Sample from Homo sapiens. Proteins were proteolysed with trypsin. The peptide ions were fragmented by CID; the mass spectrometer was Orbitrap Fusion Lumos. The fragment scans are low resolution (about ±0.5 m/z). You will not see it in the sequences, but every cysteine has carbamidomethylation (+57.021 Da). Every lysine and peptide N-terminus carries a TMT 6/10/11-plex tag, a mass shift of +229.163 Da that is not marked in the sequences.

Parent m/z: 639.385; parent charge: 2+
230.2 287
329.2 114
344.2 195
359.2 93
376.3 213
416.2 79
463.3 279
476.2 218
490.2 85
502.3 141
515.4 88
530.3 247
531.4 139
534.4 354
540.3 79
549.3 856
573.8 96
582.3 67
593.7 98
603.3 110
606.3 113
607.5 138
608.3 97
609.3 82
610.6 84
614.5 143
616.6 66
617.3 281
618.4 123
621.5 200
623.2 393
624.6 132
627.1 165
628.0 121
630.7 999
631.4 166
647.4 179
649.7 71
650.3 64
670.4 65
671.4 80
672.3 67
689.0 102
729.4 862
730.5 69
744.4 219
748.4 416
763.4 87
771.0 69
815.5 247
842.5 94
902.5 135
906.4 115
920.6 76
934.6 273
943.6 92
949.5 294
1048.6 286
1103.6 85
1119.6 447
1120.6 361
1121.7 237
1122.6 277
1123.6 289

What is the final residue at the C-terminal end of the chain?
Lysine, written K.

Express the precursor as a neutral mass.
1276.755 Da, calculated as (m/z − 1.00728) × 2.

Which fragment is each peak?
b(1): 344.2
y(1): 376.3
y(2): 463.3
a(2): 502.3
b(2): 530.3
y(3): 534.4
a(3): 603.3
parent-H2O(2+): 630.7
y(4): 647.4
b(4): 744.4
y(5): 748.4
b(5): 815.5
b(6): 902.5
y(6): 934.6

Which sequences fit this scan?
1. NWTLASK 0.99

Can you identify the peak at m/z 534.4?
The peak at m/z 534.4 comes from y(3), that is, the last 3 residues (ASK), charge 1+.

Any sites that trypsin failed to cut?
Count: 0.

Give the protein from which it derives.
PWWP domain-containing DNA repair factor 3A (PWWP3A, Q2TAK8), residues 210 to 216.

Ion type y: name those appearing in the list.
y1, y2, y3, y4, y5 and y6.